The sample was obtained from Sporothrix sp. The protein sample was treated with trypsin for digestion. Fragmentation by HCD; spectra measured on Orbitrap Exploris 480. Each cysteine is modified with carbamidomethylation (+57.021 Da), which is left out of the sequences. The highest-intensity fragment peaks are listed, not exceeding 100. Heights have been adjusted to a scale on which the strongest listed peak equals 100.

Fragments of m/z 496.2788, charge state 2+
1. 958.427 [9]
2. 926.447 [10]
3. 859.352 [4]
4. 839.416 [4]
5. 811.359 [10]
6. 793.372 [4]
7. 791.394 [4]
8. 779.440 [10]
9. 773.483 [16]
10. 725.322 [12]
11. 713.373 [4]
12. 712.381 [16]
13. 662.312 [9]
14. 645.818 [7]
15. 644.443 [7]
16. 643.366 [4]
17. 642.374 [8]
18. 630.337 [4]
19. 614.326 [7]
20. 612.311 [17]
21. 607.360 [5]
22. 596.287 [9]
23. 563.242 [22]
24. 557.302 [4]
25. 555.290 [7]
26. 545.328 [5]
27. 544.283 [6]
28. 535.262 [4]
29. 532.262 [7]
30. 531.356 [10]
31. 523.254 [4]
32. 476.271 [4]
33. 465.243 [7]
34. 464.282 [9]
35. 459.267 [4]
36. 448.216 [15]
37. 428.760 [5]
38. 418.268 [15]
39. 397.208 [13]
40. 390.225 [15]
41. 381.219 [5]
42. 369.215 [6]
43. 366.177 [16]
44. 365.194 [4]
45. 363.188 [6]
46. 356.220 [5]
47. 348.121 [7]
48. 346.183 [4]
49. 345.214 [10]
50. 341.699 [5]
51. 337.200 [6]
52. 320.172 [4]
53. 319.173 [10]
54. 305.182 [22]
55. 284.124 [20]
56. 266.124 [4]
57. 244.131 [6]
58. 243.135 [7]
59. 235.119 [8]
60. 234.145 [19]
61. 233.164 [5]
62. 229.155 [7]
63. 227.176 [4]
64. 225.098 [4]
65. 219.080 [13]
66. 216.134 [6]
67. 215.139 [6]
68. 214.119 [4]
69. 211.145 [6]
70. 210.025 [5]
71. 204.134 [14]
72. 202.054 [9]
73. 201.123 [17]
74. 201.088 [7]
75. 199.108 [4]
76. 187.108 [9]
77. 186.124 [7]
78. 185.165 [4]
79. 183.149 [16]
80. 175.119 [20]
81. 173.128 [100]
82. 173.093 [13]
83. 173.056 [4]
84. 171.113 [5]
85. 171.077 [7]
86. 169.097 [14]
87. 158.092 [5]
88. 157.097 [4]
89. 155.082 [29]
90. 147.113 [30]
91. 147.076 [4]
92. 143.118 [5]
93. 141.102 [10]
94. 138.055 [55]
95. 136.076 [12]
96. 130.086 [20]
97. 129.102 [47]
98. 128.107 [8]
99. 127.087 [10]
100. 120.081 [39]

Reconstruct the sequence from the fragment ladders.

Precursor: m/z 496.2788; charge: 2+; neutral mass: 990.543 Da.

y series from the C-terminal end, starting value H2O + H+ (19.018):
y1 147.113: +128.095 = K
y2 204.134: +57.021 = G
y3 305.182: +101.048 = T
y4 418.268: +113.086 = L/I
y5 531.356: +113.088 = L/I
y6 644.443: +113.087 = L/I
y7 773.483: +129.040 = E
Difference between MH+ and the last y ion: 218.07 = a gap that could be A + M(+15.99), or M + S

The b ions, taken from the N-terminus, build up from a proton (1.007):
b2 219.080: +218.073 = a gap that could be A + M(+15.99), or M + S
b3 348.121: +129.041 = E

These steps get as far as [gap 218.073]ELLLTGK, leaving the gaps open. Leu and Ile weigh the same, so both are written L.

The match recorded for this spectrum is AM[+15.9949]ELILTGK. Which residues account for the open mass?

AM[+15.9949] accounts for the 218.073 gap (calc. 218.073).
Total: 990.542 Da calculated, 990.543 Da from the precursor.

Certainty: 0.99
Ion assignments: 129.102 (y1-18), 130.086 (y1-17), 147.113 (y1), 155.082 (b2-64), 186.124 (y2-18), 187.108 (y2-17), 201.123 (y4-17^2+), 204.134 (y2), 219.080 (b2), 284.124 (b3-64), 305.182 (y3), 348.121 (b3), 397.208 (b4-64), 418.268 (y4), 464.282 (precursor-64^2+), 531.356 (y5), 644.443 (y6), 773.483 (y7)